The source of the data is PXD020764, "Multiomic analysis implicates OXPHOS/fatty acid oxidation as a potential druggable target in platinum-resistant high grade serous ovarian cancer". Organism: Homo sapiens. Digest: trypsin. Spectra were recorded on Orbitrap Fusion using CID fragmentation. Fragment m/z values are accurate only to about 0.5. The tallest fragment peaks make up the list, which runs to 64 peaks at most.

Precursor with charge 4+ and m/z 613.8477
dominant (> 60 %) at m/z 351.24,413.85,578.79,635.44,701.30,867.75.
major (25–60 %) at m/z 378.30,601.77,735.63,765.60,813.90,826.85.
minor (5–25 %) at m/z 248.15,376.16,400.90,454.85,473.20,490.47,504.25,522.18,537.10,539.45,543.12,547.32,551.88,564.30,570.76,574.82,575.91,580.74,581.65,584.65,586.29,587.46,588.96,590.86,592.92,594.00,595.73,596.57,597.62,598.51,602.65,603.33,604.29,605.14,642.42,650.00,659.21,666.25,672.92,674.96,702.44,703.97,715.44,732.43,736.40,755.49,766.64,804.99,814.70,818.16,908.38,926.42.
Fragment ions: 351.24 y4²⁺, 376.16 y1, 378.30 b4²⁺, 413.85 b5²⁺, 490.47 y2, 547.32 b8²⁺, 586.29 y3-H2O, 587.46 y3-H2O+i, 604.29 y3, 642.42 b3, 701.30 y4, 702.44 y4+i, 755.49 b4, 765.60 y12²⁺, 813.90 y13²⁺, 826.85 b13²⁺
Leading candidate: (+229.16)-EK(+42.01)LIAPVAEEEATVPNNK(+229.16) (confidence 99%)
Calculated mass: 2451.3627 Da
Precursor error: -0.4 ppm
Share of listed intensity explained: 38%
Bond coverage: 10 of 17
Protein: L-lactate dehydrogenase B chain (LDHB, P07195)
Residues the ladder does not order: E1-L3, V7-A8, E9-T13